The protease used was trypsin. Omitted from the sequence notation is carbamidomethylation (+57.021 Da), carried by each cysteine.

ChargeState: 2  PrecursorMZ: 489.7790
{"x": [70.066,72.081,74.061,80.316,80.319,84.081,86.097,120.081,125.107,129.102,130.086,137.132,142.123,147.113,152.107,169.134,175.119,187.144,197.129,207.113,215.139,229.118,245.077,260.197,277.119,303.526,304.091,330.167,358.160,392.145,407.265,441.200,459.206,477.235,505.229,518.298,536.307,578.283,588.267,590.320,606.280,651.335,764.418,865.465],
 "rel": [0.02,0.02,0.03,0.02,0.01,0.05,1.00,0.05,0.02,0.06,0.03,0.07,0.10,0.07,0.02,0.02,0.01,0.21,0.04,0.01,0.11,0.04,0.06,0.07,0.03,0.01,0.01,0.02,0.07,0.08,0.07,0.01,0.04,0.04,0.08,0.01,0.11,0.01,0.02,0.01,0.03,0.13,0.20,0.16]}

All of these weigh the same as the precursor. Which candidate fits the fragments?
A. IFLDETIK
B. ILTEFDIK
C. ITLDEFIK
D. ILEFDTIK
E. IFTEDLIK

C - ITLDEFIK.

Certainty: secure
Fragment matches:
* 147.113 = y1 +K
* 260.197 = y2 +I
* 407.265 = y3 +F
* 536.307 = y4 +E
* 651.335 = y5 +D
* 764.418 = y6 +L
* 865.465 = y7 +T
* 215.139 = b2 +IT
* 129.102 = y1-18
* 130.086 = y1-17
* 518.298 = y4-18
* 197.129 = b2-18
* 187.144 = a2
* 229.118 = int(LD)
* 245.077 = int(DE)
* 277.119 = int(EF)
* 330.167 = int(TLD)
* 358.160 = int(LDE)
* 392.145 = int(DEF)
* 459.206 = int(TLDE)
* 505.229 = int(LDEF)
* 74.061 = imm(T)
* 84.081 = imm(K-17)
* 86.097 = imm(L/I)
* 120.081 = imm(F)